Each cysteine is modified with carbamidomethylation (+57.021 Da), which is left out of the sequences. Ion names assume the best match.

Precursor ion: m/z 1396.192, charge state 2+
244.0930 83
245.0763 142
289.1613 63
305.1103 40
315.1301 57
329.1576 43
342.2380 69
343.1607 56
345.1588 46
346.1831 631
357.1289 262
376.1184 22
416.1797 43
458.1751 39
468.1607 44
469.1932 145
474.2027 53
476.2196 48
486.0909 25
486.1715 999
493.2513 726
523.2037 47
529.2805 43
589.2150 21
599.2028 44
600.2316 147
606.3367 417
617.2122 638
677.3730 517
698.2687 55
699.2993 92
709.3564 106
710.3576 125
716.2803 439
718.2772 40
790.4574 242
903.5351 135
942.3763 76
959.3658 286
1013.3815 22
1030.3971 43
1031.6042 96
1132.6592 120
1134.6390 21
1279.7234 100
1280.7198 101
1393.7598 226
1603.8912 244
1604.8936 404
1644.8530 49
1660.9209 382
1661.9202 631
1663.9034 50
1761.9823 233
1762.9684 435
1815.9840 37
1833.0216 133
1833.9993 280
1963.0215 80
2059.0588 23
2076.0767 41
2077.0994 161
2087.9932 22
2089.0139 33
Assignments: no assignments
Top hit: no reliable match

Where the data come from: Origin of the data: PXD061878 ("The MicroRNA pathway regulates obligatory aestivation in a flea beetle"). The biological source of the sample is Psylliodes chrysocephalus. Recorded for this sample: material: whole body, adult females (pool of 4). Proteins were digested with trypsin. Instrument: Q Exactive; fragmentation: HCD.